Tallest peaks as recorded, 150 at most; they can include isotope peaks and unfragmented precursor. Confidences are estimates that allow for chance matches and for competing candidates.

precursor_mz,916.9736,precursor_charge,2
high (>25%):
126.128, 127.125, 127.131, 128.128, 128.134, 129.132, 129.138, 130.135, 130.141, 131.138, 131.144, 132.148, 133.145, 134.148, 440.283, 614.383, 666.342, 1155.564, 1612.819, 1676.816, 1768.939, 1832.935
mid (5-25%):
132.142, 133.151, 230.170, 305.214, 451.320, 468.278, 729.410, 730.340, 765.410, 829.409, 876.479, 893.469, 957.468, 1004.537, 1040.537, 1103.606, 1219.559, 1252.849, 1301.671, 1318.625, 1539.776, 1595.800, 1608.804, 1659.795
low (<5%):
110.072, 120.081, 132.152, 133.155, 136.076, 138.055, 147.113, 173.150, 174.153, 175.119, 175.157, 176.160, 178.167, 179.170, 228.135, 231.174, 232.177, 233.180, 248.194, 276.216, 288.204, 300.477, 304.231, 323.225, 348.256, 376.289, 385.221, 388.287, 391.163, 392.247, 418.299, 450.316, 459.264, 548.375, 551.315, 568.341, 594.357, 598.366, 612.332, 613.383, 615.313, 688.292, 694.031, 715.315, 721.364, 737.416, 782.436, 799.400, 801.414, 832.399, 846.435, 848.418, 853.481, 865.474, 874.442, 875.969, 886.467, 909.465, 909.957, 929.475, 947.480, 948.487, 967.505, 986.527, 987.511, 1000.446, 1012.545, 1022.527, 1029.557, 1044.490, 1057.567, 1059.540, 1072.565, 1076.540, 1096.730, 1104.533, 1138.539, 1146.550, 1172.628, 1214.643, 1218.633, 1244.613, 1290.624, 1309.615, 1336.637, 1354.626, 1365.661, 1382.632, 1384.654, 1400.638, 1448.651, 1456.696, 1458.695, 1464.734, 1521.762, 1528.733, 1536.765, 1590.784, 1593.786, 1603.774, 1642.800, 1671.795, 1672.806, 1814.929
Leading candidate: (+304.21)-YM(+15.99)DVQFDYK(+304.21) [99%]
Mods: a TMTpro tag on the N-terminus, oxidation on M2 and a TMTpro tag on K9
Monoisotopic mass: 1831.9312 Da
Backbone bonds with an ion: 8 of 8
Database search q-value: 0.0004
Neutral mass: 1831.933 Da
Residues whose order the peaks leave open: none
Ion assignments: 451.320 is y1 | 614.383 is y2 | 729.410 is y3 | 876.479 is y4 | 1004.537 is y5 | 1103.606 is y6 | 1218.633 is y7 | 1365.661 is y8 | 468.278 is b1 | 615.313 is b2 | 730.340 is b3 | 829.409 is b4 | 957.468 is b5 | 1104.533 is b6 | 1219.559 is b7 | 1382.632 is b8 | 986.527 is y5-H2O | 987.511 is y5-NH3 | 1301.671 is y8-CH4SO | 551.315 is b2-CH4SO | 666.342 is b3-CH4SO | 765.410 is b4-CH4SO | 893.469 is b5-CH4SO | 1040.537 is b6-CH4SO | 1155.564 is b7-CH4SO | 1318.625 is b8-CH4SO | 440.283 is a1 | 801.414 is a4 | 929.475 is a5 | 1076.540 is a6 | 1354.626 is a8 | 1832.935 is parent | 391.163 is internal-QFD | 120.081 is imm. F | 136.076 is imm. Y | 305.214 is whole tag | 126.128 is reporter ion | 127.125 is reporter ion | 127.131 is reporter ion | 128.128 is reporter ion | 128.134 is reporter ion | 129.132 is reporter ion | 129.138 is reporter ion | 130.135 is reporter ion | 130.141 is reporter ion | 131.138 is reporter ion | 131.144 is reporter ion | 132.142 is reporter ion | 132.148 is reporter ion | 132.152 is reporter ion | 133.145 is reporter ion | 133.151 is reporter ion | 133.155 is reporter ion | 134.148 is reporter ion

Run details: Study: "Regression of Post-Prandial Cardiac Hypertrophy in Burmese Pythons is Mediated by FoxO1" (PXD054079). The specimen is from Python bivittatus. Recorded for this sample: material: heart ventricle tissue; mixed: pooled feeding timepoints (TMT multiplex). Cleaved with trypsin. Source instrument: Q Exactive HF-X. Fragments with a clear isotope pattern were recalculated as singly charged ions.